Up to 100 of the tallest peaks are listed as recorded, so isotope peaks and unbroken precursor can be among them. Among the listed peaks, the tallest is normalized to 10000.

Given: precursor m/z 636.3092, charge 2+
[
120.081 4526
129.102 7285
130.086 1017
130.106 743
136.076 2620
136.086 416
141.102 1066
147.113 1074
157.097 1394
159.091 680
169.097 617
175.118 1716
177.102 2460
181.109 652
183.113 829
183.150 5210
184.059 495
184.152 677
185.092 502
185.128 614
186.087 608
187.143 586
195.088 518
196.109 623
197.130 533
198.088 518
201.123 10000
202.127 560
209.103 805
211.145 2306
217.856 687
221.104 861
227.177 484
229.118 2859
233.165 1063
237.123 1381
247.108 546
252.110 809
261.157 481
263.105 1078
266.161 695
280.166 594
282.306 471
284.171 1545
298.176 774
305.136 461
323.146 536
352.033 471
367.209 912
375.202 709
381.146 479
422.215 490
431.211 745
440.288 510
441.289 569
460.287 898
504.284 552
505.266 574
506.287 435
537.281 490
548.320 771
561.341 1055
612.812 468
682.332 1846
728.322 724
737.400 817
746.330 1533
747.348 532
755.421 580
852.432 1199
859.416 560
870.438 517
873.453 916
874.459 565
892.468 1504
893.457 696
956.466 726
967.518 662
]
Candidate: DLSPLWEM[Oxidation]HK [secure]
Elemental formula: C57H86N14O17S | Monoisotopic mass: 1270.6016 Da | Mass error: +1.8 ppm | Bond coverage: 7 of 9 | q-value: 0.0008 | Source protein: Cysteine desulfurase IscS (iscS, B4EZU8) | Residues: 382-391 | Precursor neutral mass: 1270.604 Da | Order not fixed by the main ion series: D1-L2, W6-E7
Identified fragments: 147.113: y1 | 284.171: y2 | 431.211: y3 | 746.330: y5 | 859.416: y6 | 956.466: y7 | 229.118: b2 | 129.102: y1-18 | 130.086: y1-17 | 266.161: y2-18 | 367.209: y3-64 | 682.332: y5-64 | 728.322: y5-18 | 892.468: y7-64 | 201.123: a2 | 280.166: LSP-18 internal | 298.176: LSP internal | 159.091: imm. W | 130.106: y1-18 13C | 202.127: a2 13C

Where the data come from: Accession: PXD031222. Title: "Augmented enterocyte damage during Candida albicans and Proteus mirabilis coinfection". The study covers Candida albicans and Proteus mirabilis HI4320. Recorded for this sample: strain: HI4320; medium: KBM cell culture medium; treatment: none (unconditioned medium); time: 5 h. Proteins were digested with trypsin. Instrument used: Q Exactive HF.